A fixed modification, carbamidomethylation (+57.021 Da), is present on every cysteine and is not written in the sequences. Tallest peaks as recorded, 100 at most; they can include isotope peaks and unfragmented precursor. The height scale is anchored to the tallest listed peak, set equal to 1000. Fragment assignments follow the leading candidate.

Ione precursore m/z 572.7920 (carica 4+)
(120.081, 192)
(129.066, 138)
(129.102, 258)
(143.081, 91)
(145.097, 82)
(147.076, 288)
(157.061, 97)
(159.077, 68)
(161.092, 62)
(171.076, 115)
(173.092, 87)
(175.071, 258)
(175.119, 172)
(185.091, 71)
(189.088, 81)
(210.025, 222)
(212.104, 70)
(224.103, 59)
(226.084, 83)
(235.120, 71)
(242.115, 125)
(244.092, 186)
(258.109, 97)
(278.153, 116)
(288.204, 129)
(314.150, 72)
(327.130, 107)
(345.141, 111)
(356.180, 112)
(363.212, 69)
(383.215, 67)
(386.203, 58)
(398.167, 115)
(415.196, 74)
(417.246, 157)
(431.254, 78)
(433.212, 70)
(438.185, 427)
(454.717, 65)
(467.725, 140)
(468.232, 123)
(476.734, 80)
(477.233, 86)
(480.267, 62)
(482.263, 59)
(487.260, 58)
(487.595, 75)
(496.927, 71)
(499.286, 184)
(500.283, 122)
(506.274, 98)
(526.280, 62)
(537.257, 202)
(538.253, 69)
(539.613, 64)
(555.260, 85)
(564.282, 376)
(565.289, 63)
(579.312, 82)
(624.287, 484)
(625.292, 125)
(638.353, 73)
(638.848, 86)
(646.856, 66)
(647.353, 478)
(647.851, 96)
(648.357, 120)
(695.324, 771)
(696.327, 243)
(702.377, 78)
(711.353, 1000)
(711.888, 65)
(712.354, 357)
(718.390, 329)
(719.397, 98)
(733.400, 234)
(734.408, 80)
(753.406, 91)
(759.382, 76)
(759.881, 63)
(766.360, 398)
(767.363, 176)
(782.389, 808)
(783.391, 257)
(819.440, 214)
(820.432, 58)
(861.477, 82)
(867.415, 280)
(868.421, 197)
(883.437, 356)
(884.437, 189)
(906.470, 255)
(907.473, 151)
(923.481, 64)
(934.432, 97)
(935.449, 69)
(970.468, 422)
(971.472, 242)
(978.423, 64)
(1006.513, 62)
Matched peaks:
ion	m/z
y2 +MK	278.153
y3 +C	438.185
y4 +V	537.257
y5 +S	624.287
y6 +A	695.324
y7 +A	766.360
y8 +T	867.415
b4	386.203
b5 +L	499.286
b7 +PH	733.400
b8^2 +K	431.254
b12^2	647.353
y1-18	129.102
b3-18^2	120.081
b4-17^2	185.091
b5-17	482.263
b6-17	579.312
b12-18^2	638.353
b12-17^2	638.848
b13-18^2	702.377
int GAE	258.109
int PHK	363.212
int PSFT	433.212
y5 13C	625.292
b12^2 13C	647.851
b12^2 13C2	648.357
y6 13C	696.327
b7 13C	734.408
y7 13C	767.363
y8 13C	868.421
Leading candidate: KGAELPHKPSFTQTAASVCMK
Assignment confidence: 99%
Precursor error: -2.8 ppm; Share of listed intensity explained: 36%; Backbone bonds with an ion: 12 of 20; From protein: Microtubule associated protein SPM2 (SPM2, S8GR18); Precursor neutral mass: 2287.139 Da
Probable second peptide in the scan: SSSATYMELR [z=2] - b2 175.071, y1 175.119, y2 288.204, y3 417.246, y5 711.353, y7 883.437, y8 970.468

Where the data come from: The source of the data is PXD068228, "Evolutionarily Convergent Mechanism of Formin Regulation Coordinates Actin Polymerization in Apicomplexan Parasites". Sample from Toxoplasma gondii ME49. Sample details: strain: ME49; extract: in-gel tryptic digest. The sample was digested using trypsin. Instrument for these spectra: Orbitrap Eclipse.